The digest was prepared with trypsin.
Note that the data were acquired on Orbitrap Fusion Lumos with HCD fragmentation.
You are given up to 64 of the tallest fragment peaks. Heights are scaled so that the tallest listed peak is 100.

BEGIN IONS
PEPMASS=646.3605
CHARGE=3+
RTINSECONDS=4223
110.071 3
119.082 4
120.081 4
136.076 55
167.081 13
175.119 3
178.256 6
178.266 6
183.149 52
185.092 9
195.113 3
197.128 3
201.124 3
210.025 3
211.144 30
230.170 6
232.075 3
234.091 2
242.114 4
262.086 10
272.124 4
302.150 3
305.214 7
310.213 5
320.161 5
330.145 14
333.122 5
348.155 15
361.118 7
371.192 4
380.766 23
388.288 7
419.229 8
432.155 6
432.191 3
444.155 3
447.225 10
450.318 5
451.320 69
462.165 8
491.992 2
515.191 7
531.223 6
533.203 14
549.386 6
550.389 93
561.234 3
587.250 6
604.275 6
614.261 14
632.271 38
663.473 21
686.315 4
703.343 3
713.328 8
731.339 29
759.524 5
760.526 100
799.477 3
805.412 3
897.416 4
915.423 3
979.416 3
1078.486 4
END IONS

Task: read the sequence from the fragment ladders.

At charge 3+, a precursor m/z of 646.3605 gives a neutral mass of 1936.060 Da.

Reading from the C-terminal end, the y series starts at water plus a proton (19.018):
y1 451.320: +432.302 = K(+304.21)
y2 550.389: +99.069 = V
y3 663.473: +113.084 = L/I
y4 760.526: +97.053 = P
Between the last y ion and the whole peptide (MH+): 1176.54 = unidentified residues

In the b series, reading runs from the N-terminus and begins at a proton (1.007):
b2 262.086: +261.079 = a gap consistent with C(+57.02) + T, or M(+15.99) + N
b3 333.122: +71.036 = A
b4 462.165: +129.043 = E
b5 533.203: +71.038 = A
b6 632.271: +99.068 = V
b7 731.339: +99.068 = V
b9 915.423: +184.084 = a gap consistent with P + S
b10 1078.486: +163.063 = Y

Joining the ladders at b 1078.486 and y 760.526: 99.06 = V

Combined: (261.079 Da)AEAVV(184.084 Da)YVPLVK(tmtpro). These steps give only the mass of each gap. I and L are not distinguished.

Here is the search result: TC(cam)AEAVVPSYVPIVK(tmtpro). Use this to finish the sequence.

261.079 Da is TC(cam), whose residues add up to 261.078.
184.084 Da is PS, whose residues add up to 184.085.
Whole peptide: calculated 1936.066 Da, measured 1936.060.

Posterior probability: 99%
Peak labels: Y immonium at 136.08, int PS-H2O at 167.08, int PI-CO at 183.15, int PS at 185.09, int VP at 197.13, int PI at 211.14, int C(cam)A at 232.08, a2 at 234.09, b2 at 262.09, int AEA at 272.12, whole tag at 305.21, int VPI at 310.21, int PSY-H2O at 330.15, b3 at 333.12, int PSY at 348.16, int C(cam)AE at 361.12, int AEAV at 371.19, y4^2 at 380.77, int C(cam)AEA at 432.16, b4-H2O at 444.16, int VPSY at 447.23, y1 at 451.32, b4 at 462.17, b5-H2O at 515.19, b5 at 533.20, y2 at 550.39, a6 at 604.28, b6-H2O at 614.26, b6 at 632.27, y3 at 663.47, a7 at 703.34, b7-H2O at 713.33, b7 at 731.34, y4 at 760.53, b9-H2O at 897.42, b9 at 915.42, b10 at 1078.49